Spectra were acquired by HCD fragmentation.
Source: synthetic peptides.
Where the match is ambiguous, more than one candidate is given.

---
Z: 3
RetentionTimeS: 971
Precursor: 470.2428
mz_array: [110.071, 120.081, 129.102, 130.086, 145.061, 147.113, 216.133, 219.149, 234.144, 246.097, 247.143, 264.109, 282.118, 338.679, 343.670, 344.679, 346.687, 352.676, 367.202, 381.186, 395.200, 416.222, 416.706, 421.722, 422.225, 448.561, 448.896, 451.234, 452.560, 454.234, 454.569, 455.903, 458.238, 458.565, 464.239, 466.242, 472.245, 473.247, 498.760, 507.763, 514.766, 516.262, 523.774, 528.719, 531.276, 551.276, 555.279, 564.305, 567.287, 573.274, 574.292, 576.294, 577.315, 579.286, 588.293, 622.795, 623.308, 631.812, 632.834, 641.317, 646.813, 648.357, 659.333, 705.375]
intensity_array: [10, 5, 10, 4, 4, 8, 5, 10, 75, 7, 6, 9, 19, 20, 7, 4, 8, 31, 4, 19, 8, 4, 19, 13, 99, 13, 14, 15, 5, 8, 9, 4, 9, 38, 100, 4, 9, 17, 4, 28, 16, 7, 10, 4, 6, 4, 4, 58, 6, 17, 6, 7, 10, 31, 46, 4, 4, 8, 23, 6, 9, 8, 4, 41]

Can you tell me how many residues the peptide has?
Its length is 14 residues.

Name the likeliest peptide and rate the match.
GSHLATHGALTESK
Certainty: 99%

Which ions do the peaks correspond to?
y1 = 147.113, y2 = 234.144, y5 = 577.315, y6 = 648.357, y7 = 705.375, y8++ = 421.722, y9++ = 472.245, y10++ = 507.763, y11++ = 564.305, y12++ = 632.834, y12+++ = 422.225, y13+++ = 451.234, b2 = 145.061, b3 = 282.118, b4 = 395.200, b5 = 466.242, b6 = 567.287, b7++ = 352.676, b8++ = 381.186, b9++ = 416.706, b10++ = 473.247, b11++ = 523.774, b12++ = 588.293, b13++ = 631.812, y1-H2O = 129.102, y1-NH3 = 130.086, y2-H2O = 216.133, y7-NH3++ = 344.679, y10-H2O++ = 498.760, b3-H2O = 264.109, b7-H2O++ = 343.670, b11-H2O++ = 514.766, b12-H2O++ = 579.286, Imm-H = 110.071